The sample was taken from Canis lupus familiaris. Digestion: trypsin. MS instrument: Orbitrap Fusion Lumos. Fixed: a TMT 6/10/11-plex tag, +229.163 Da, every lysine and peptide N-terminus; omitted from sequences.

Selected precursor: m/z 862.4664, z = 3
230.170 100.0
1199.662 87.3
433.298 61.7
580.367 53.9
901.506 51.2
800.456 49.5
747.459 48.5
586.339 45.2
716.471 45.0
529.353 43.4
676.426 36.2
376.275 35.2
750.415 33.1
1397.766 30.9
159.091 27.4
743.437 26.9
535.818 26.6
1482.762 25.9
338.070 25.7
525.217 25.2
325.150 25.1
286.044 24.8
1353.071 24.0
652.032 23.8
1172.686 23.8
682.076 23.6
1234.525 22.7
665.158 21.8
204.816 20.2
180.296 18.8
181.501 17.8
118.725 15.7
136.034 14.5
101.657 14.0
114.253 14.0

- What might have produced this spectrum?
  EKPQEEPTTWTGYFGK
Probability: 0.99

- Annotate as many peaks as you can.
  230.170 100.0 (cleaved tag)
1199.662 87.3 (b6)
433.298 61.7 (y2)
580.367 53.9 (y3)
901.506 51.2 (y6)
800.456 49.5 (y5)
747.459 48.5 (unknown)
586.339 45.2 (unknown)
716.471 45.0 (b2)
529.353 43.4 (unknown)
676.426 36.2 (unknown)
376.275 35.2 (y1)
750.415 33.1 (unknown)
1397.766 30.9 (b8)
159.091 27.4 (imm W)
743.437 26.9 (y4)
535.818 26.6 (b5++)
1482.762 25.9 (unknown)
338.070 25.7 (unknown)
525.217 25.2 (unknown)
325.150 25.1 (unknown)
286.044 24.8 (unknown)
1353.071 24.0 (unknown)
652.032 23.8 (unknown)
1172.686 23.8 (unknown)
682.076 23.6 (unknown)
1234.525 22.7 (unknown)
665.158 21.8 (unknown)
204.816 20.2 (unknown)
180.296 18.8 (unknown)
181.501 17.8 (unknown)
118.725 15.7 (unknown)
136.034 14.5 (unknown)
101.657 14.0 (unknown)
114.253 14.0 (unknown)

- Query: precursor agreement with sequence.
  We calculate m/z 862.4667, so the error is -0.3 ppm.

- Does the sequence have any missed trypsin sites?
  There are none.

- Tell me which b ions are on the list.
  b2, b5, b6 and b8.